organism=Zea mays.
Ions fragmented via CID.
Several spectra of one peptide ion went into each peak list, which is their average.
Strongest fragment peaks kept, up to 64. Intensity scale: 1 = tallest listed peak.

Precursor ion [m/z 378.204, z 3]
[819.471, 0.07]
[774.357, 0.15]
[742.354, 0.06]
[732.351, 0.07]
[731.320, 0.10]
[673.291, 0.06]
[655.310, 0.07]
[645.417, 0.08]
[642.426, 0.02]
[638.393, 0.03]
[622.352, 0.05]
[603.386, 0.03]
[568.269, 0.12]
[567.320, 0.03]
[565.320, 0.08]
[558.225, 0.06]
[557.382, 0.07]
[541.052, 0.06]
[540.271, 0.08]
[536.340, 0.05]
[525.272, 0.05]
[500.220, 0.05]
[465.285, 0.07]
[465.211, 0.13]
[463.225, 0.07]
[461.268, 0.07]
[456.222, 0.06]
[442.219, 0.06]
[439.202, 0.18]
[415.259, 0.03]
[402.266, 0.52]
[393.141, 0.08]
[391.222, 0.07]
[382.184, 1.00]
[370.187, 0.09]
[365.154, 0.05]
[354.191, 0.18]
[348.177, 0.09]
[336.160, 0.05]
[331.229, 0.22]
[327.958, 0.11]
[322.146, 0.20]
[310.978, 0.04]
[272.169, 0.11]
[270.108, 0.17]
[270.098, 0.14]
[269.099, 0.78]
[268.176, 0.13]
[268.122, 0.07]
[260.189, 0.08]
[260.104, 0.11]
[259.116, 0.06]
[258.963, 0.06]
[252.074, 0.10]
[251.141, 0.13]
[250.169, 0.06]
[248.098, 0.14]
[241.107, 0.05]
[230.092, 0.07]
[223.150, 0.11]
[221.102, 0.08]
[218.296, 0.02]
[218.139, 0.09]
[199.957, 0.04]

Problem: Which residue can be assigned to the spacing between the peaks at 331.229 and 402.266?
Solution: A difference of 71.037 is observed; it matches alanine (A), residue mass 71.037.

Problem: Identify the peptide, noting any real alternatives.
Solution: MHLWYALAK (secure, 99%)

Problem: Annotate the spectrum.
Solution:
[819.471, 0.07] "unassigned"
[774.357, 0.15] "unassigned"
[742.354, 0.06] "unassigned"
[732.351, 0.07] "unassigned"
[731.320, 0.10] "b5"
[673.291, 0.06] "unassigned"
[655.310, 0.07] "unassigned"
[645.417, 0.08] "unassigned"
[642.426, 0.02] "unassigned"
[638.393, 0.03] "unassigned"
[622.352, 0.05] "unassigned"
[603.386, 0.03] "unassigned"
[568.269, 0.12] "b4"
[567.320, 0.03] "unassigned"
[565.320, 0.08] "y5"
[558.225, 0.06] "unassigned"
[557.382, 0.07] "unassigned"
[541.052, 0.06] "unassigned"
[540.271, 0.08] "a4"
[536.340, 0.05] "unassigned"
[525.272, 0.05] "unassigned"
[500.220, 0.05] "unassigned"
[465.285, 0.07] "unassigned"
[465.211, 0.13] "unassigned"
[463.225, 0.07] "internal-LWY"
[461.268, 0.07] "unassigned"
[456.222, 0.06] "unassigned"
[442.219, 0.06] "unassigned"
[439.202, 0.18] "unassigned"
[415.259, 0.03] "unassigned"
[402.266, 0.52] "y4"
[393.141, 0.08] "unassigned"
[391.222, 0.07] "unassigned"
[382.184, 1.00] "b3"
[370.187, 0.09] "unassigned"
[365.154, 0.05] "unassigned"
[354.191, 0.18] "a3"
[348.177, 0.09] "unassigned"
[336.160, 0.05] "unassigned"
[331.229, 0.22] "y3"
[327.958, 0.11] "unassigned"
[322.146, 0.20] "unassigned"
[310.978, 0.04] "unassigned"
[272.169, 0.11] "unassigned"
[270.108, 0.17] "unassigned"
[270.098, 0.14] "b2 M+1"
[269.099, 0.78] "b2"
[268.176, 0.13] "unassigned"
[268.122, 0.07] "unassigned"
[260.189, 0.08] "unassigned"
[260.104, 0.11] "unassigned"
[259.116, 0.06] "unassigned"
[258.963, 0.06] "unassigned"
[252.074, 0.10] "unassigned"
[251.141, 0.13] "y6+++"
[250.169, 0.06] "unassigned"
[248.098, 0.14] "unassigned"
[241.107, 0.05] "a2"
[230.092, 0.07] "unassigned"
[223.150, 0.11] "unassigned"
[221.102, 0.08] "unassigned"
[218.296, 0.02] "unassigned"
[218.139, 0.09] "unassigned"
[199.957, 0.04] "unassigned"